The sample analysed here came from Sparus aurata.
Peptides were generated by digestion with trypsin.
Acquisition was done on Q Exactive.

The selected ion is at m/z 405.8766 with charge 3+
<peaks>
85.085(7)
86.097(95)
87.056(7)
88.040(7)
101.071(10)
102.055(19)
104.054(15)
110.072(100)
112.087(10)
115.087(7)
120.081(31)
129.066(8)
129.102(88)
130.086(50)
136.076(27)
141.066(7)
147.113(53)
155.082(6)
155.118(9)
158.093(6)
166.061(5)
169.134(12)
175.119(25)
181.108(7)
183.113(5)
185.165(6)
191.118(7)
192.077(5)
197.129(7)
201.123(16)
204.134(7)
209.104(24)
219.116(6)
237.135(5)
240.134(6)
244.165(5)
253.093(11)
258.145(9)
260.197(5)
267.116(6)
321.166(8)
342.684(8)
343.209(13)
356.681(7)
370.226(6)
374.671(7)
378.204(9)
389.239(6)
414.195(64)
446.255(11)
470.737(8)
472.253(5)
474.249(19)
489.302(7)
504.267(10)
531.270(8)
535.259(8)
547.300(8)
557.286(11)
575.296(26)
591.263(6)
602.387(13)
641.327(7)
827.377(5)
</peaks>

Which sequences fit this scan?
RVSMTHDLEK (prob. 0.99)

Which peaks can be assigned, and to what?
y_1 = 147.113, y_3 = 389.239, y_4 = 504.267, y_5 = 641.327, y_5++ = 321.166, b_3 = 343.209, b_4 = 474.249, b_5 = 575.296, b_6++ = 356.681, b_7 = 827.377, b_7++ = 414.195, b_8++ = 470.737, b_9++ = 535.259, y_1-H2O = 129.102, y_1-NH3 = 130.086, y_2-H2O = 258.145, b_2-NH3++ = 120.081, b_5-H2O = 557.286, a_4 = 446.255, a_5 = 547.300, int(HD) = 253.093, imm L/I = 86.097, imm D = 88.040, imm E = 102.055, imm M = 104.054, imm H = 110.072, imm R-NH3 = 112.087